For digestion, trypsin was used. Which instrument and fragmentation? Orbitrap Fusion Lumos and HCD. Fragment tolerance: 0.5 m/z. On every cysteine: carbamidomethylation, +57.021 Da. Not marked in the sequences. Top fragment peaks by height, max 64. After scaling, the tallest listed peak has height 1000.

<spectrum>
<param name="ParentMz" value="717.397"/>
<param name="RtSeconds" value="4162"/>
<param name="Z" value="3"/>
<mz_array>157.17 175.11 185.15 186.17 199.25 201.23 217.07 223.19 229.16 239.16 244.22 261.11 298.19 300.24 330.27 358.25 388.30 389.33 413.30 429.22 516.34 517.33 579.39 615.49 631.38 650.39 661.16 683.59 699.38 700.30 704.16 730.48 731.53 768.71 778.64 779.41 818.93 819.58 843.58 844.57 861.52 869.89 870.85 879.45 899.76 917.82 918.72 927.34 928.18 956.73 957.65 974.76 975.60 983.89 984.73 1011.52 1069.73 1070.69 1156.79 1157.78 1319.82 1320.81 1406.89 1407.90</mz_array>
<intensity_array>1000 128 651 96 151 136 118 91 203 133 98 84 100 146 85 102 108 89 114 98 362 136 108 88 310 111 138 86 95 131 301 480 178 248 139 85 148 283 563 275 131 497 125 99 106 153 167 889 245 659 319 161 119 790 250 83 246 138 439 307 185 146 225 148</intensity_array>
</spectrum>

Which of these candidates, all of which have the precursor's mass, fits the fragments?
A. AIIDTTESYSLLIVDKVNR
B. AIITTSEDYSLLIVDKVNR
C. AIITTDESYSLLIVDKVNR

Chosen: A (AIIDTTESYSLLIVDKVNR).

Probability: 0.99
Peak identities: 175.11 -> y1; 388.30 -> y3; 516.34 -> y4; 631.38 -> y5; 730.48 -> y6; 843.58 -> y7; 956.73 -> y8; 1069.73 -> y9; 1156.79 -> y10; 1319.82 -> y11; 1406.89 -> y12; 704.16 -> y12 2+; 768.71 -> y13 2+; 818.93 -> y14 2+; 869.89 -> y15 2+; 927.34 -> y16 2+; 983.89 -> y17 2+; 185.15 -> b2; 298.19 -> b3; 413.30 -> b4; 615.49 -> b6; 974.76 -> y17-H2O 2+; 157.17 -> a2 or y1-H2O; 517.33 -> y4 13C; 731.53 -> y6 13C; 844.57 -> y7 13C; 957.65 -> y8 13C; 1070.69 -> y9 13C; 1157.78 -> y10 13C; 1320.81 -> y11 13C; 1407.90 -> y12 13C